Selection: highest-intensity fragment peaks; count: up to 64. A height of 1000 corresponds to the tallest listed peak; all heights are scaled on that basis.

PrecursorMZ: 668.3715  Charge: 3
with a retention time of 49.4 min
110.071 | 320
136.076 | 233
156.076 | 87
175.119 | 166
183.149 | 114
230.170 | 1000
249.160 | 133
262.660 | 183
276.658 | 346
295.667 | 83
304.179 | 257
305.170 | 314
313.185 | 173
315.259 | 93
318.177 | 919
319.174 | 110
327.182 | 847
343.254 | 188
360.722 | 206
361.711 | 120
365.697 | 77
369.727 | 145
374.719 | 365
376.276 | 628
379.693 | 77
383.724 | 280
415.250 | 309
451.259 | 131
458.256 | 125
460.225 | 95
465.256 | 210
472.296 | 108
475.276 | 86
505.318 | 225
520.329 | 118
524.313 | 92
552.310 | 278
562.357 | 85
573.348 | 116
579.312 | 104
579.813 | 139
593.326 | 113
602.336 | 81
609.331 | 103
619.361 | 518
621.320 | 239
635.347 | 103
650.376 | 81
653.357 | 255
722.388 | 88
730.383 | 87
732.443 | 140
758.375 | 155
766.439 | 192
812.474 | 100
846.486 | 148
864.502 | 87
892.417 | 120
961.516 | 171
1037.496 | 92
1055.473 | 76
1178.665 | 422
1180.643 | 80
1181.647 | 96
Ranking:
1. (tmt)-ANHTIYIN(deam)NLNEK(tmt)	0.98
Modified residues: a TMT 6/10/11-plex tag on the N-terminus, deamidation on N8 and a TMT 6/10/11-plex tag on K13
Molecular formula: C83[13C]8H145N21[15N]2O27
Precursor mass error: +1.9 ppm
Bonds covered: 11 of 12
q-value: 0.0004
Protein match: U1 small nuclear ribonucleoprotein A (Snrpa, Q62189)
Organism: Mus musculus
Order not shown by the fragments: A1-N2
Matched peaks: 110.071 is imm H; 136.076 is imm Y; 230.170 is tag ion; 276.658 is b3^2; 318.177 is b4-H2O^2; 327.182 is b4^2; 374.719 is b5-H2O^2; 376.276 is y1; 383.724 is b5^2; 415.250 is b2; 465.256 is b6^2; 505.318 is y2; 524.313 is a3; 552.310 is b3; 579.312 is b8^2; 579.813 is b8^2 isotope; 602.336 is y3-NH3; 619.361 is y3; 635.347 is b4-H2O; 653.357 is b4; 732.443 is y4; 766.439 is b5; 846.486 is y5; 961.516 is y6

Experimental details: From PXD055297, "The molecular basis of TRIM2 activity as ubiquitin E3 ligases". Species in the dataset: Homo sapiens and Mus musculus. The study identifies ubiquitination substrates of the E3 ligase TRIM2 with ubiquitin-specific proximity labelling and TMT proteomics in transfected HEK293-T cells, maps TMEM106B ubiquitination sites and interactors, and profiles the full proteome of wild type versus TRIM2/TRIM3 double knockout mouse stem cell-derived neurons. Sample conditions: method: TMT isobaric labelling, high pH reversed-phase fractionation, nanoLC-MS/MS DDA; fraction: fraction 11. Protein cleavage by trypsin. The spectra were recorded with HCD fragmentation.